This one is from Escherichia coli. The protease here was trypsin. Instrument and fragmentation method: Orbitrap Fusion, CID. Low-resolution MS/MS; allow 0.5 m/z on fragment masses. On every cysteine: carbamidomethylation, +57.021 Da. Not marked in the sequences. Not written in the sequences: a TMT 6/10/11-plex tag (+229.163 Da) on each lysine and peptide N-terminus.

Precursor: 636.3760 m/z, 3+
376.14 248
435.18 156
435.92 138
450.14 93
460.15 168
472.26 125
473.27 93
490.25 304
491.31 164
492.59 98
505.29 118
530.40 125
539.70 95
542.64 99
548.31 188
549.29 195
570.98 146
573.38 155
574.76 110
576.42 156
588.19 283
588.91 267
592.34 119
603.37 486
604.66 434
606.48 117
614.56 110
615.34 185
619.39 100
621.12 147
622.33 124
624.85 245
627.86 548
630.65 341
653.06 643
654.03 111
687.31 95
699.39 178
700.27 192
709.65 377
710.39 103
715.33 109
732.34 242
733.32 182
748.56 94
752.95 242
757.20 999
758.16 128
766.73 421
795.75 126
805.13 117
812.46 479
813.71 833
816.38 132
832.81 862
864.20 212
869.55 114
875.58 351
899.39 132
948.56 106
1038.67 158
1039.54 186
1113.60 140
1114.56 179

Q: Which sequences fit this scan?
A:
  EILNLPEHELNK: 0.99

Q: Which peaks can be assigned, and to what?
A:
m/z 376.14: y1
m/z 472.26: b2
m/z 490.25: y2
m/z 548.31: y7++
m/z 588.19: b8++
m/z 603.37: y3
m/z 604.66: y8++
m/z 630.65: precursor-H2O+++
m/z 653.06: b9++
m/z 699.39: b4
m/z 709.65: b10++
m/z 715.33: y4-NH3
m/z 732.34: y4
m/z 766.73: b11++
m/z 812.46: b5
m/z 869.55: y5